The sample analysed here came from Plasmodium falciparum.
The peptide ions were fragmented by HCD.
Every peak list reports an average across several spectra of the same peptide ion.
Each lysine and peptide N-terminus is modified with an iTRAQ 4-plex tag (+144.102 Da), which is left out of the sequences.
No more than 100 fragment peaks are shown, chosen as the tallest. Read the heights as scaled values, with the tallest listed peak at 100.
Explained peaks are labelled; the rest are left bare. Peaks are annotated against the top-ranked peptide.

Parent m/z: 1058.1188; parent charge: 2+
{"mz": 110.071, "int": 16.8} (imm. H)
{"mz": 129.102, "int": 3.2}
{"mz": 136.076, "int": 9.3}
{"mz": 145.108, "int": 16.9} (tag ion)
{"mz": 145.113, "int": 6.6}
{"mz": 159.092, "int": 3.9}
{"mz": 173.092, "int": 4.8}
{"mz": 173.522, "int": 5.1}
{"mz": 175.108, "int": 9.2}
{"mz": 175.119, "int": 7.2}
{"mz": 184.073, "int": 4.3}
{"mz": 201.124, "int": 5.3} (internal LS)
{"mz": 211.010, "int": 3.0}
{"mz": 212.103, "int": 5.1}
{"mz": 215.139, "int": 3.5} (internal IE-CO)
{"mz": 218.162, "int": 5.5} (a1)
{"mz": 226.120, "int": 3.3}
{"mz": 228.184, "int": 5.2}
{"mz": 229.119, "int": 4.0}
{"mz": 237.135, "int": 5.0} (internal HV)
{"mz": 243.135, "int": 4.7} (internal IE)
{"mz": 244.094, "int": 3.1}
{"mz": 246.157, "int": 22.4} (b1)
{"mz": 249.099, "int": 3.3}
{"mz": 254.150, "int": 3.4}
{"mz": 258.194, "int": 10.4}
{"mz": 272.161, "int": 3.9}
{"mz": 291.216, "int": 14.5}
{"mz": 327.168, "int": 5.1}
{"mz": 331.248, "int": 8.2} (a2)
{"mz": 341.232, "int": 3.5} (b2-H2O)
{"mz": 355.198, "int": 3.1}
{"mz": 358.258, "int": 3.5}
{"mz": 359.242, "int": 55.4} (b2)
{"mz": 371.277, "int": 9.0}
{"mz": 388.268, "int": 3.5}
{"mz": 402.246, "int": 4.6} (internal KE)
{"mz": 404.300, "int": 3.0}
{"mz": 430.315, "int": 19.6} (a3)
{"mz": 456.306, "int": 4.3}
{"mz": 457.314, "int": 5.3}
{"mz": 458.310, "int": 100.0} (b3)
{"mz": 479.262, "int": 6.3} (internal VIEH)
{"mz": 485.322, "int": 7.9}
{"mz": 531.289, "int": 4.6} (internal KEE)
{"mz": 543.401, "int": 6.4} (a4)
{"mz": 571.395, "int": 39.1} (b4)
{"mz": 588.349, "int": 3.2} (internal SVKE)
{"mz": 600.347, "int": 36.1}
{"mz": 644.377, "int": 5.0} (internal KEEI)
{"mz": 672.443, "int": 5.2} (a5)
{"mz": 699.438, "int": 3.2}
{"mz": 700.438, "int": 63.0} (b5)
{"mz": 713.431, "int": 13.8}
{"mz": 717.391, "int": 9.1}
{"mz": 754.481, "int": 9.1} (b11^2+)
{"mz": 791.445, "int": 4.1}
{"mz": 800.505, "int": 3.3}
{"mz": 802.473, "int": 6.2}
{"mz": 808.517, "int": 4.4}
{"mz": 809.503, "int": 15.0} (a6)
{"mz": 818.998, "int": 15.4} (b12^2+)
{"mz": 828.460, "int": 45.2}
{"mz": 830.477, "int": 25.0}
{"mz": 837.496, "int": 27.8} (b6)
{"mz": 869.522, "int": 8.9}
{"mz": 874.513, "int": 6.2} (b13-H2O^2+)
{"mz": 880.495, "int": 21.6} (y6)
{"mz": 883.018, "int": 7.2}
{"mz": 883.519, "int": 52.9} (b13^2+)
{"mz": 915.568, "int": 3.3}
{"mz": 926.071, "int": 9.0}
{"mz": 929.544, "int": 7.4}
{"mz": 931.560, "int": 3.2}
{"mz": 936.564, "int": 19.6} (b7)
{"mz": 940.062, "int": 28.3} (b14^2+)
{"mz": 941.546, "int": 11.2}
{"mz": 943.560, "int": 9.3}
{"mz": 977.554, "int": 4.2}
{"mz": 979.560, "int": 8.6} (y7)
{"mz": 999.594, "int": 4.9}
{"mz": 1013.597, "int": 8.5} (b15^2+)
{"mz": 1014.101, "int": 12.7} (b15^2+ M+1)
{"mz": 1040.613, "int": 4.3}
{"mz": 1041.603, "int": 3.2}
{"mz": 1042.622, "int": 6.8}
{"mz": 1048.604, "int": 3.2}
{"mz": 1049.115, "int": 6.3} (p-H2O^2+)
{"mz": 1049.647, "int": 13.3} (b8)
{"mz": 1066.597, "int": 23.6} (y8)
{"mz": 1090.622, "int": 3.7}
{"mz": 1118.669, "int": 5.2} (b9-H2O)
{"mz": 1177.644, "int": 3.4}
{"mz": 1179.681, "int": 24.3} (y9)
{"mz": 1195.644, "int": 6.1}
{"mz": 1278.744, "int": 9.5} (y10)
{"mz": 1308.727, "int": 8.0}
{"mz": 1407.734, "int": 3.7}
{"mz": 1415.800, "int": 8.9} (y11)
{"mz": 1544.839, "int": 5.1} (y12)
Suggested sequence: TIVIEHVLSVKEEIFA - very strong
Mods: only the fixed ones
Theoretical neutral mass: 2114.2231 Da